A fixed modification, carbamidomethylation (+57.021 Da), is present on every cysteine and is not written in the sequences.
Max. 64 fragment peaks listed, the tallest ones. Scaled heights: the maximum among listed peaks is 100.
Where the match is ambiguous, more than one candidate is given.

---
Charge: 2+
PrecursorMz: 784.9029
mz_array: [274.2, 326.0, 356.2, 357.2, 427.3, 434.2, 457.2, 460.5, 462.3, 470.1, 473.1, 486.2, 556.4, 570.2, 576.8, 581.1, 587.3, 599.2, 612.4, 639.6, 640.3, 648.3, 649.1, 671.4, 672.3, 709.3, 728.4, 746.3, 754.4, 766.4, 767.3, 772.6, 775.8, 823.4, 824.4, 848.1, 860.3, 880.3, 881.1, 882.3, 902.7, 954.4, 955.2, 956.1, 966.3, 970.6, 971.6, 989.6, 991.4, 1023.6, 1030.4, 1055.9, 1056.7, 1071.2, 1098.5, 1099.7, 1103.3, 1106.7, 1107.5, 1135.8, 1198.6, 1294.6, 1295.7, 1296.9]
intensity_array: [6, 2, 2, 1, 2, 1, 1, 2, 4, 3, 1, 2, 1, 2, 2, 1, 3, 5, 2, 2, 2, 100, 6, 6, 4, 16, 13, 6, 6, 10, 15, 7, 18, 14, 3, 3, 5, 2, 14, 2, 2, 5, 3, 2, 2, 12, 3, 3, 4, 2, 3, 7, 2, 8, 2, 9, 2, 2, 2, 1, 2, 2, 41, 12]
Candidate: ICPVEFNPNFVAR(+6.02)
ID confidence: 99%
PTMs: a heavy SILAC label on R13
Calculated monoisotopic mass: 1567.7913 Da
Share of listed intensity explained: 59%
Bonds covered: 6 of 12
Source protein: Multifunctional methyltransferase subunit TRM112-like protein (TRMT112, Q9UI30)
Measured neutral mass: 1567.791 Da
Annotation: 274.2 -> b2 | 470.1 -> b4 | 599.2 -> b5 | 612.4 -> y5 | 648.3 -> y11++ | 709.3 -> y6 | 728.4 -> b6-H2O or y12++ | 746.3 -> b6 | 775.8 -> precursor-H2O++ | 823.4 -> y7 | 824.4 -> y7 isotope | 860.3 -> b7 | 970.6 -> y8 | 971.6 -> y8 isotope | 1099.7 -> y9 | 1295.7 -> y11

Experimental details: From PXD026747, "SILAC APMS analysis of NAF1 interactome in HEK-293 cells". The sample material stems from Homo sapiens. The digest was prepared with trypsin. What were the spectra measured on? LTQ Orbitrap Elite. Expect fragment mass errors of up to 0.5 m/z.